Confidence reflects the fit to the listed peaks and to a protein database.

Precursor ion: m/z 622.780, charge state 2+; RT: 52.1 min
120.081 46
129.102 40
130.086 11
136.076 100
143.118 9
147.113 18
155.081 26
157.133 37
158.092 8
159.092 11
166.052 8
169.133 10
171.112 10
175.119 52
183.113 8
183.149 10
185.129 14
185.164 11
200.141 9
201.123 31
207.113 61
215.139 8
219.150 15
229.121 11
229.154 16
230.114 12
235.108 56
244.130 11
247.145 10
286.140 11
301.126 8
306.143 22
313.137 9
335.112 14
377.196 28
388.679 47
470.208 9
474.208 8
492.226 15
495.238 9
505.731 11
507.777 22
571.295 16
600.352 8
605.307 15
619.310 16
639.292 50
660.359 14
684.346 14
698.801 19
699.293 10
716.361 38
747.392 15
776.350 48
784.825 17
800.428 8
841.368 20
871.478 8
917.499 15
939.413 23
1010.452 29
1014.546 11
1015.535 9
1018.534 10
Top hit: AYAYHFDAMR
Probability correct: 0.99
Calculated mass: 1243.5444 Da
Protein: Lipid-binding protein (LSP1, A0ABP0BKD6)
Protein positions: 199-208
Measured neutral mass: 1243.545 Da
Order not shown by the fragments: A1-Y2
Ion assignments: immonium Y (136.08); a2 (207.11); b2 (235.11); y1 (175.12); y5 (639.29); y6 (776.35); y6 2+ (388.68); immonium F (120.08); y8 (1010.45); y3 (377.20); b3 (306.14); y4 (492.23); y8 2+ (505.73); b8 2+ (470.21); y1-NH3 (158.09)

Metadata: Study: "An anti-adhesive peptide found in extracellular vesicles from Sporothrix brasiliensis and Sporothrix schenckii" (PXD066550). The sample was prepared from Sporothrix sp. Extracellular vesicles were isolated from two sporotrichosis agents, Sporothrix brasiliensis and Sporothrix schenckii, grown on solid medium, and their protein cargo was characterised by label-free proteomics to find shared and species-specific components. Three biological replicates per species were run, mostly in technical duplicate. The protease here was trypsin. Instrument: Orbitrap Exploris 480 (fragmentation by HCD).